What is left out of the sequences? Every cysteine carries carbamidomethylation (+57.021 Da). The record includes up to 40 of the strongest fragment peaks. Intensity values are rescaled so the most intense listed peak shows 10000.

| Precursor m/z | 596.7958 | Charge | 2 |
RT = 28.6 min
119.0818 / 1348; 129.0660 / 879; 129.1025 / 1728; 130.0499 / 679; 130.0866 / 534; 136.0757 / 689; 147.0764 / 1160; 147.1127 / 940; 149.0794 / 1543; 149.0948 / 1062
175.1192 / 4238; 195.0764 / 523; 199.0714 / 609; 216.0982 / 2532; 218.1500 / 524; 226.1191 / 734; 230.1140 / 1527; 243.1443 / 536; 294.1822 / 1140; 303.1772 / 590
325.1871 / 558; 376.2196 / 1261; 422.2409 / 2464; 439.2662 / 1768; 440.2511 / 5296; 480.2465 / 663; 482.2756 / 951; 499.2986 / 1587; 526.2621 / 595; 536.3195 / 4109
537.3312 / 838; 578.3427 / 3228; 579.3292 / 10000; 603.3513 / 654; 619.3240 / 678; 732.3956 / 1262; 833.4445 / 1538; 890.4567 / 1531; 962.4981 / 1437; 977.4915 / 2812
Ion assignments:
147.1127: y1 +K
218.1500: y2 +A
376.2196: y4 +SA
603.3513: y6 +NI
732.3956: y7 +E
833.4445: y8 +T
890.4567: y9 +G
977.4915: y10 +S
216.0982: b2 +TN
129.1025: y1-H2O
130.0866: y1-NH3
480.2465: y10-H2O++
199.0714: b2-NH3
230.1140: internal-SAA
Peptide matches:
1. TNSGTENISAAK (prob. 0.99)
PTMs: none
Monoisotopic mass: 1191.5731 Da
Error: +3.3 ppm
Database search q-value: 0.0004
From protein: Capping protein inhibiting regulator of actin dynamics (CRACD, A0A8V0YJ86)
Location: 990-1001
Organism: Gallus gallus
Precursor neutral mass: 1191.577 Da

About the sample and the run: A survey of the proteomes of about 100 taxonomically diverse organisms from all kingdoms of life (bacteria, archaea, protists, fungi, plants, animals), measured with one standardized workflow using a microstructured chromatography column. Eukaryotic digests were split into 8 high-pH reversed-phase fractions, while prokaryotes were measured as single runs. The data are used to compare proteome composition across species and to train peptide property prediction. Recorded for this sample: organism: Gallus gallus; fraction: high-pH fraction 7. The protease used was trypsin. The spectra come from Q Exactive, and fragmentation was by HCD.